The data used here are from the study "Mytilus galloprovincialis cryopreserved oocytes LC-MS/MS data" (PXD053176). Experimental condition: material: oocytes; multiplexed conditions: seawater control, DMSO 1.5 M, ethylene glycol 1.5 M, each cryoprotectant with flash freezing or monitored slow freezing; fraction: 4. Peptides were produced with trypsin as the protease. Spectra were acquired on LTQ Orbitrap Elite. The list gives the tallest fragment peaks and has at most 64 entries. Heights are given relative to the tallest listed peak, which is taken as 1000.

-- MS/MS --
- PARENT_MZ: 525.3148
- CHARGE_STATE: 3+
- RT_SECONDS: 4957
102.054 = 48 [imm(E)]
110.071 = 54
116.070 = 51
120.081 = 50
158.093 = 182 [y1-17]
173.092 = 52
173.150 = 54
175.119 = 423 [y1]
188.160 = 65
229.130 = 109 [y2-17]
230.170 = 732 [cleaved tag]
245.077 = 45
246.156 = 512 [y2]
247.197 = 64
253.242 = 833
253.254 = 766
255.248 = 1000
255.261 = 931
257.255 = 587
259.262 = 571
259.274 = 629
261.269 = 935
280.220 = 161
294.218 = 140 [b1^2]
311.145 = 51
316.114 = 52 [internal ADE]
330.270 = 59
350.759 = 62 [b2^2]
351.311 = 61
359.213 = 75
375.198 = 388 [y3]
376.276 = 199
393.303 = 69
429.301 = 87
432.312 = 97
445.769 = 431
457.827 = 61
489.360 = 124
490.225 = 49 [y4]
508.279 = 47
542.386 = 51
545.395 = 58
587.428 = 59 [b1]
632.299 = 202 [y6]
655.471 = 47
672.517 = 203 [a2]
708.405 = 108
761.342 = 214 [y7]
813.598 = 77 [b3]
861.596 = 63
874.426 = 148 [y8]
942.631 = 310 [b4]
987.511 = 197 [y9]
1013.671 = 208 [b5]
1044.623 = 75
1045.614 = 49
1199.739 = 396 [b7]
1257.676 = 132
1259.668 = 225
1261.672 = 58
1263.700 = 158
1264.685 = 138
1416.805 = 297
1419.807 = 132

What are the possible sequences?
  (+229.16)-K(+229.16)LIEAADEAR (prob. 99%)